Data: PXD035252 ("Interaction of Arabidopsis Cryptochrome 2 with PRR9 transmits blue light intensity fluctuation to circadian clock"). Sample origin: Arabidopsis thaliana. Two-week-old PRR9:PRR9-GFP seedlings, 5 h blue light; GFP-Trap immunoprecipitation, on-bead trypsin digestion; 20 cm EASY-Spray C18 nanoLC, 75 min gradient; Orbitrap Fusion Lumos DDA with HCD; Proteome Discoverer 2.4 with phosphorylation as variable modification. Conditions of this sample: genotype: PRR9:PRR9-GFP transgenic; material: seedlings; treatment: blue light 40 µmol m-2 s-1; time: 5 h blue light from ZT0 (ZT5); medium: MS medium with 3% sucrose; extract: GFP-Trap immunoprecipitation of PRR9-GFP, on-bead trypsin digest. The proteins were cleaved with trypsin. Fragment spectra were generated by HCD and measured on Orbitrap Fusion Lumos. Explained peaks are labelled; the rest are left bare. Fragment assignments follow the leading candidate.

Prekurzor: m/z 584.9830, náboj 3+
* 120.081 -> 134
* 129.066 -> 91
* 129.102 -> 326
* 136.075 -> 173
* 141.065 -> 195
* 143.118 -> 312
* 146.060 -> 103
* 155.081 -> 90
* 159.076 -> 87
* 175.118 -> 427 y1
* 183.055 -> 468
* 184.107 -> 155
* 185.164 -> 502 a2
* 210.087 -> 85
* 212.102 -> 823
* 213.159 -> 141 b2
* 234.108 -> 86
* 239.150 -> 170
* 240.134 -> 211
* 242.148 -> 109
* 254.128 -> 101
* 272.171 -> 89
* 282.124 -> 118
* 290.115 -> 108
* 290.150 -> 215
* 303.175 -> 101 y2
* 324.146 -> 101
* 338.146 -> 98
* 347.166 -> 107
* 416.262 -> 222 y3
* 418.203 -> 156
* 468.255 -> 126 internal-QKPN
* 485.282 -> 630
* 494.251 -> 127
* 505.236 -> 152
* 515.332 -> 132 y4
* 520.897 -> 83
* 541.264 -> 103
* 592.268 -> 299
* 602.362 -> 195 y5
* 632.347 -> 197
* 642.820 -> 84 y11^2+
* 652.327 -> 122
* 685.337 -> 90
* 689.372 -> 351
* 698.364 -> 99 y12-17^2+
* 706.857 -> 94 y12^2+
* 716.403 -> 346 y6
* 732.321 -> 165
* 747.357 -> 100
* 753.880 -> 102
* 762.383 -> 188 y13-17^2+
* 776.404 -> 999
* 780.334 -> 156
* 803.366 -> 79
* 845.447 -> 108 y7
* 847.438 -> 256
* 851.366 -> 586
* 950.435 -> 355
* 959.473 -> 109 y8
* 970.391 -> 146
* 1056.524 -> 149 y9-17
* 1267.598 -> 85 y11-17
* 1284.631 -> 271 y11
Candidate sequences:
#1 VLQKPNNNENSVLQR	99%
Precursor error: -0.4 ppm
Bonds covered: 11 of 14
Residues whose order the peaks leave open: V1-L2, P5-N7